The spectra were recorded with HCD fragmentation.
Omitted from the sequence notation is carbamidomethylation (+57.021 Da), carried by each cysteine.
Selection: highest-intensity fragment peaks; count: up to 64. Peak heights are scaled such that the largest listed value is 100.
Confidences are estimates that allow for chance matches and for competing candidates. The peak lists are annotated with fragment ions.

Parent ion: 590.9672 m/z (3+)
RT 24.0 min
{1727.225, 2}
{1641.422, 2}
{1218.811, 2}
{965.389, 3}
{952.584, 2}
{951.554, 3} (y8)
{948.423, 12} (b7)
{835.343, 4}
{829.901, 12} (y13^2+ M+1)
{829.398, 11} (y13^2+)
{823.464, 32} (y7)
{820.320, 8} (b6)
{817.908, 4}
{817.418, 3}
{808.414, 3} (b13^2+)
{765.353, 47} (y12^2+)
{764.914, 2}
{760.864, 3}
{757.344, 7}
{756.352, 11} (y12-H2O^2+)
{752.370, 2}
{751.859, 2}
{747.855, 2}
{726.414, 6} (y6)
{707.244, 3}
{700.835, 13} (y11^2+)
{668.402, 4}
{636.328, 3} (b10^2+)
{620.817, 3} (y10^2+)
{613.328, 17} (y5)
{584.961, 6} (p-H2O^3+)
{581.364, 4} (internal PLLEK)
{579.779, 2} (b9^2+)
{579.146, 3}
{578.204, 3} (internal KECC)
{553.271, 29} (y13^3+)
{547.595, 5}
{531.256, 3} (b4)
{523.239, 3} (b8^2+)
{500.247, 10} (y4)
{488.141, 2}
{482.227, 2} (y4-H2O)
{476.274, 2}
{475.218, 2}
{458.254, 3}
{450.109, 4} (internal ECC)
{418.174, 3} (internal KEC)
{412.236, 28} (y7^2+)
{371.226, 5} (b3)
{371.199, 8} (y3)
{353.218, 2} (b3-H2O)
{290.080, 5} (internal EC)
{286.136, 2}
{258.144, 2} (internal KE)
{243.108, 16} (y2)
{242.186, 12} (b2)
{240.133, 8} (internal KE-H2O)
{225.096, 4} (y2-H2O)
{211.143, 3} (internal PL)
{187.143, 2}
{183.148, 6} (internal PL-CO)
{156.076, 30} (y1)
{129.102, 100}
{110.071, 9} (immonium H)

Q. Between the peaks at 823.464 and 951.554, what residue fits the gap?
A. The difference is 128.090, which corresponds to lysine (K), residue mass 128.095.

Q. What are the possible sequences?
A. LKECCEKPLLEKSH
P(correct): 0.99